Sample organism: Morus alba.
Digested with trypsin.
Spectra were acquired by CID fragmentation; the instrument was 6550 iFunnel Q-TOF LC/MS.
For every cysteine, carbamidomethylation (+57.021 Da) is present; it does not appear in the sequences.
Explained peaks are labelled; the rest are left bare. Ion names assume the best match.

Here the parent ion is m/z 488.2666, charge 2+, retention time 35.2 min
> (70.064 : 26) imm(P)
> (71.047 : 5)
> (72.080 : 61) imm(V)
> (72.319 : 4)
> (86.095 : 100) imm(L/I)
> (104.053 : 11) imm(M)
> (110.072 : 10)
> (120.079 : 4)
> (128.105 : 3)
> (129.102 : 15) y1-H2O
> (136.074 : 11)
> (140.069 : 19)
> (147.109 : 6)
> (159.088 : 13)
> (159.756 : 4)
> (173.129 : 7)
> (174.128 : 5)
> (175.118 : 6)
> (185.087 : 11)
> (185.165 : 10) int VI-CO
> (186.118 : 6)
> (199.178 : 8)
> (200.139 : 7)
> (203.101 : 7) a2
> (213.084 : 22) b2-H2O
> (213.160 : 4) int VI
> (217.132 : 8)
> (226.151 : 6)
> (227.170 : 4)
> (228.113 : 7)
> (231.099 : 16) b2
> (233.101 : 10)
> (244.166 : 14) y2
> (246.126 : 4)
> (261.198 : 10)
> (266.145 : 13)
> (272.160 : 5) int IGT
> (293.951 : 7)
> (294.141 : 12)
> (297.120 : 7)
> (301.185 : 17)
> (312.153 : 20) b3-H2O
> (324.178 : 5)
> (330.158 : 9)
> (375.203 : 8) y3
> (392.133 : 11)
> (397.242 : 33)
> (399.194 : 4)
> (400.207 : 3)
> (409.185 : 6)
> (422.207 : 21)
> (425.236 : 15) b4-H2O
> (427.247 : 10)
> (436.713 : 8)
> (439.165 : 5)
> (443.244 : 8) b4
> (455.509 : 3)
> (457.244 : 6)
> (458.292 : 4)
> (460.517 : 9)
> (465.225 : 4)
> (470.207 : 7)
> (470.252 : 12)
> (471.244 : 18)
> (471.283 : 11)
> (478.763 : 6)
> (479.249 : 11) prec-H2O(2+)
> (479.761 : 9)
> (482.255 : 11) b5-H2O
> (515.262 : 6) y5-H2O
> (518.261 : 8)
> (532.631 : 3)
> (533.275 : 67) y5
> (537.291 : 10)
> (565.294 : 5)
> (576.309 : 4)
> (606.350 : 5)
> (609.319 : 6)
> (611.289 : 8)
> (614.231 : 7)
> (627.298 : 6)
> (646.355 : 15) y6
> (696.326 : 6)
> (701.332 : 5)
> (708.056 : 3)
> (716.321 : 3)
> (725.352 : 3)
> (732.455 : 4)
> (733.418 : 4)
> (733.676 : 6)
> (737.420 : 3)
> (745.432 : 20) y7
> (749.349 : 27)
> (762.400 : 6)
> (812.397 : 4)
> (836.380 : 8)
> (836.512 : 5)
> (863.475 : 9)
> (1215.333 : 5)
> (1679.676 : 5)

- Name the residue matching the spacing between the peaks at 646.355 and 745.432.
  The peaks are 99.077 apart, matching valine (V) with residue mass 99.068.

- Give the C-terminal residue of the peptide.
  Lysine, symbol K.

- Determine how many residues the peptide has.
  A total of 9 residues.

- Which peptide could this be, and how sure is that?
  ETVIGTMPK
Estimated confidence: 0.90
Lower-ranked matches: none close

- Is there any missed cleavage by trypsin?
  Count: 0.

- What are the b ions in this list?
  b2 and b4.

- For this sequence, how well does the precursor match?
  Computed m/z 488.2626, giving +8.2 ppm error.

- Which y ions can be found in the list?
  y2, y3, y5, y6 and y7.